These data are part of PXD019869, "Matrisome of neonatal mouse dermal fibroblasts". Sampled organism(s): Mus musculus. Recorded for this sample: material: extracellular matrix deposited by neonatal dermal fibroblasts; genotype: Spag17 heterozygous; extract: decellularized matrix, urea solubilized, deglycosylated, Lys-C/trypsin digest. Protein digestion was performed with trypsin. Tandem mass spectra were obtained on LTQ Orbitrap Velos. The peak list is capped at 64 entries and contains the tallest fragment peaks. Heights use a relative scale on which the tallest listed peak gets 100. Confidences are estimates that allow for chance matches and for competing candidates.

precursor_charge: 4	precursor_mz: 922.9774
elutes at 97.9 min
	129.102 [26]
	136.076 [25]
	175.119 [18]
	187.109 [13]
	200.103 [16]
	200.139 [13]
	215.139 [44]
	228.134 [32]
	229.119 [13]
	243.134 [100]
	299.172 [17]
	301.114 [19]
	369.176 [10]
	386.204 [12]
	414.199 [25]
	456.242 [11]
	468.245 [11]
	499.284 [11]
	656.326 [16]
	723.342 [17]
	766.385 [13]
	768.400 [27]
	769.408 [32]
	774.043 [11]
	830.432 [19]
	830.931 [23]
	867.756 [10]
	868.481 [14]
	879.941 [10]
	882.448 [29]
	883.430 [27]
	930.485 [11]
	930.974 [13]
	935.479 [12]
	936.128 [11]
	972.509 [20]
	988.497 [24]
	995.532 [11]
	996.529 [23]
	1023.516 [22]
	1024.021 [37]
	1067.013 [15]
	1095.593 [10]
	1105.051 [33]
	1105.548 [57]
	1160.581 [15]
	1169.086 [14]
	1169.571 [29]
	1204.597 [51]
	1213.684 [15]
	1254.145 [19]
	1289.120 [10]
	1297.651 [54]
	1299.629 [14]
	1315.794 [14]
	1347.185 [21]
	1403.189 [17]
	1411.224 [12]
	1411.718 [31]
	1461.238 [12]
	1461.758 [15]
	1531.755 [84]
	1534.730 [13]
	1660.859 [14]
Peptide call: LEIGQDLVQVSVAQYADTVKPEFYLNSYTNKR (99%)
Modifications: none | Calculated monoisotopic mass: 3687.8784 Da | Mass error: +0.6 ppm | Bond coverage: 18 of 31 | Source protein: Collagen alpha-3(VI) chain (Col6a3, E9PWQ3) | Precursor neutral mass: 3687.880 Da
Fragment annotation:
	129.102 [26] [?]
	136.076 [25] [immonium Y]
	175.119 [18] [y1]
	187.109 [13] [internal-VS]
	200.103 [16] [internal-AQ]
	200.139 [13] [internal-VQ-CO]
	215.139 [44] [a2]
	228.134 [32] [internal-VQ]
	229.119 [13] [internal-DL]
	243.134 [100] [b2]
	299.172 [17] [internal-IGQ]
	301.114 [19] [internal-GQD]
	369.176 [10] [?]
	386.204 [12] [internal-SVAQ]
	414.199 [25] [internal-IGQD]
	456.242 [11] [internal-QDLV]
	468.245 [11] [?]
	499.284 [11] [?]
	656.326 [16] [b6]
	723.342 [17] [?]
	766.385 [13] [y12^2]
	768.400 [27] [y6]
	769.408 [32] [b7]
	774.043 [11] [?]
	830.432 [19] [y13^2]
	830.931 [23] [y13^2 M+1]
	867.756 [10] [?]
	868.481 [14] [b8]
	879.941 [10] [?]
	882.448 [29] [y7]
	883.430 [27] [?]
	930.485 [11] [y15^2]
	930.974 [13] [?]
	935.479 [12] [?]
	936.128 [11] [?]
	972.509 [20] [?]
	988.497 [24] [?]
	995.532 [11] [y8]
	996.529 [23] [b9]
	1023.516 [22] [y17^2]
	1024.021 [37] [y17^2 M+1]
	1067.013 [15] [?]
	1095.593 [10] [b10]
	1105.051 [33] [y18^2]
	1105.548 [57] [y18^2 M+1]
	1160.581 [15] [y19-NH3^2]
	1169.086 [14] [y19^2]
	1169.571 [29] [?]
	1204.597 [51] [y20^2]
	1213.684 [15] [?]
	1254.145 [19] [y21^2]
	1289.120 [10] [y22-NH3^2]
	1297.651 [54] [y22^2]
	1299.629 [14] [?]
	1315.794 [14] [?]
	1347.185 [21] [y23^2]
	1403.189 [17] [?]
	1411.224 [12] [y24^2]
	1411.718 [31] [y24^2 M+1]
	1461.238 [12] [b26^2]
	1461.758 [15] [?]
	1531.755 [84] [y12]
	1534.730 [13] [?]
	1660.859 [14] [?]